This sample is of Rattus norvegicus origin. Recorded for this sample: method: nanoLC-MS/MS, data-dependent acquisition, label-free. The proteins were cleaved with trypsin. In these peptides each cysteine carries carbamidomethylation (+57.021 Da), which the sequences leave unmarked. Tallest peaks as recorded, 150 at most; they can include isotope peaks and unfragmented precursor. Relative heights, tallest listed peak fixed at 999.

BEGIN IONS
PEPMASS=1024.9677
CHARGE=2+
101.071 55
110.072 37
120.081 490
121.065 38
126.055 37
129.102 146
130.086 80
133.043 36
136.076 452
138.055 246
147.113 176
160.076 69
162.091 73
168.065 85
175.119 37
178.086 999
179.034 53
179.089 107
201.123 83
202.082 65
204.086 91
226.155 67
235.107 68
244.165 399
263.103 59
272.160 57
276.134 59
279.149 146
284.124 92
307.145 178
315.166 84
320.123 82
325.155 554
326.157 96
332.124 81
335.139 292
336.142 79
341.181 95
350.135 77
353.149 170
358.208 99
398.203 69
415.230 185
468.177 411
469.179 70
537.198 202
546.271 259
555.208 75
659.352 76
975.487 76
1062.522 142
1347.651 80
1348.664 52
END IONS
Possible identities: {"[Acetyl]-YFDSFGDLSSASAIMGNPK": 0.90}
Elemental formula: C91H133N21O31S; Mass error: +0.6 ppm; Bond coverage: 12 of 18; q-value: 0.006; Precursor neutral mass: 2047.921 Da; Stretches of unproven order: Y1-F2, G6-L8, S10-A13
Peak assignments: 120.081 [F immonium] | 129.102 [y1-H2O] | 130.086 [y1-NH3] | 136.076 [Y immonium] | 147.113 [y1] | 178.086 [a1] | 179.089 [a1 iso1] | 201.123 [LS internal] | 226.155 [y2-H2O] | 235.107 [SF internal] | 244.165 [y2] | 263.103 [FD internal] | 272.160 [SAI internal] | 320.123 [FGD internal] | 325.155 [a2] | 326.157 [a2 iso1] | 332.124 [FDS-H2O internal] | 335.139 [b2-H2O] | 336.142 [b2-H2O iso1] | 341.181 [y3-NH3] | 350.135 [FDS internal] | 353.149 [b2] | 358.208 [y3] | 398.203 [y4-NH3] | 415.230 [y4] | 468.177 [b3] | 469.179 [b3 iso1] | 537.198 [b4-H2O] | 546.271 [y5] | 555.208 [b4] | 659.352 [y6] | 975.487 [y10] | 1062.522 [y11] | 1347.651 [y14] | 1348.664 [y14 iso1]